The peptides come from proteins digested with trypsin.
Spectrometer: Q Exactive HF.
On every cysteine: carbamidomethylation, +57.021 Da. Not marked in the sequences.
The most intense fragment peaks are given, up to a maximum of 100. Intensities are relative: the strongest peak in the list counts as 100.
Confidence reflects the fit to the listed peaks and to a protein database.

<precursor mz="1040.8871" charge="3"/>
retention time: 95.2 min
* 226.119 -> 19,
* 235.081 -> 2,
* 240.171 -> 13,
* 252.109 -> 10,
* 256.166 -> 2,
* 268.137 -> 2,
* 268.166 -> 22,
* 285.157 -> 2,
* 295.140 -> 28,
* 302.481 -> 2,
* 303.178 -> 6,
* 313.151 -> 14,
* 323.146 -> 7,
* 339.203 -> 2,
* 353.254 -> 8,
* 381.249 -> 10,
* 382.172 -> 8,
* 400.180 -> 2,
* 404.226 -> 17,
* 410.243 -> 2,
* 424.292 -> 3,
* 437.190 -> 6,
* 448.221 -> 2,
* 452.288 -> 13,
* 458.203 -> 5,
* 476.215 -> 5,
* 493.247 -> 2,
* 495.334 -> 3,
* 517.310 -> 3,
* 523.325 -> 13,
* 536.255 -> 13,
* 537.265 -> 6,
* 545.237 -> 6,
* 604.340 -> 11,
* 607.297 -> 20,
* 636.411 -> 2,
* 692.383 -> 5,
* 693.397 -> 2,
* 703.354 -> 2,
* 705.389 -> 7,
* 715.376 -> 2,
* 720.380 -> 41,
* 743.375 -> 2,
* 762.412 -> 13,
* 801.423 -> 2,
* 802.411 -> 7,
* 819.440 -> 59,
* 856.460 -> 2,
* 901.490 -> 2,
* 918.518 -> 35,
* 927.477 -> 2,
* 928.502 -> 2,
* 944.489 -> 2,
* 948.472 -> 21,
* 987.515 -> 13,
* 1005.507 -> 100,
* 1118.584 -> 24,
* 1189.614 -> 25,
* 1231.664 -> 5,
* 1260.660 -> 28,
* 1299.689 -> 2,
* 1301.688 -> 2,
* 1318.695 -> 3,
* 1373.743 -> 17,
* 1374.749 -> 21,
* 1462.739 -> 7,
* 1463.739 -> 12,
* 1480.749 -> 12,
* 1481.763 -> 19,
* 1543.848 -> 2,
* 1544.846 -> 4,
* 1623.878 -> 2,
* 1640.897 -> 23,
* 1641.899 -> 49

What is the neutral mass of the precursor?
Take the m/z, subtract 1.00728, multiply what remains by 3, and you get 3119.639 Da.

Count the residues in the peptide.
Residues: 31.

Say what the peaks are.
303.178 → y2 +QR
404.226 → y3 +T
517.310 → y4 +L
604.340 → y5 +S
705.389 → y6 +T
762.412 → y7 +G
948.472 → y9 +EG
1005.507 → y10 +G
1118.584 → y11 +I
1189.614 → y12 +A
1260.660 → y13 +A
1373.743 → y14 +I
1543.848 → y16 +GI
1640.897 → y17 +P
252.109 → b2 +NH
323.146 → b3 +A
437.190 → b4 +N
536.255 → b5 +V
607.297 → b6 +A
720.380 → b7 +I
819.440 → b8 +V
918.518 → b9 +V
1480.749 → b14
1623.878 → y17-NH3
235.081 → b2-NH3
295.140 → b6-H2O++
703.354 → b7-NH3
802.411 → b8-NH3
901.490 → b9-NH3
1299.689 → b13-H2O
1462.739 → b14-H2O
1463.739 → b14-NH3
692.383 → a7
226.119 → internal-PQ
256.166 → internal-IAA
268.166 → internal-PGI
285.157 → internal-ANV
313.151 → internal-SPQ
381.249 → internal-PGII
400.180 → internal-SPQS
452.288 → internal-PGIIA
476.215 → internal-PQSY
523.325 → internal-PGIIAA
1374.749 → y14 iso1
1481.763 → b14 iso1

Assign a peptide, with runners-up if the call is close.
NHANVAIVVSPQSYPGIIAAIGEGGTSLTQR
Reliability: very high
Next best: nothing close